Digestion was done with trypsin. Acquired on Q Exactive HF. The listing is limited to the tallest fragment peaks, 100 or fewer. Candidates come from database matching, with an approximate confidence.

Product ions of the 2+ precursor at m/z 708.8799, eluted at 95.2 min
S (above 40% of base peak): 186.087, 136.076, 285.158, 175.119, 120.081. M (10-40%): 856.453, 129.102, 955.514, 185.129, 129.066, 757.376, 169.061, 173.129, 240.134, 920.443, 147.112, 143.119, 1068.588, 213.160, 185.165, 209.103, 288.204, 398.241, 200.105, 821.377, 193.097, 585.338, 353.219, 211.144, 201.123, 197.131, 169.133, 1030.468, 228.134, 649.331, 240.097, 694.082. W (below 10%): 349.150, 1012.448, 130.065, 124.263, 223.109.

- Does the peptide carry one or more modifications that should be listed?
  Yes, it is modified: oxidation on M10.

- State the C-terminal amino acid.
  Arginine (R)

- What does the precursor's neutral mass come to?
  Result 1415.745 Da; calc: (m/z − 1.00728) × 2.

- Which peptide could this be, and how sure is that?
  - ANVLVVGDVM[Oxidation]LDR - 0.99

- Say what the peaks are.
  m/z 175.119: y1
m/z 649.331: y5
m/z 821.377: y7
m/z 920.443: y8
m/z 186.087: b2
m/z 285.158: b3
m/z 398.241: b4
m/z 585.338: y5-CH4SO
m/z 856.453: y8-CH4SO
m/z 955.514: y9-CH4SO
m/z 169.061: b2-NH3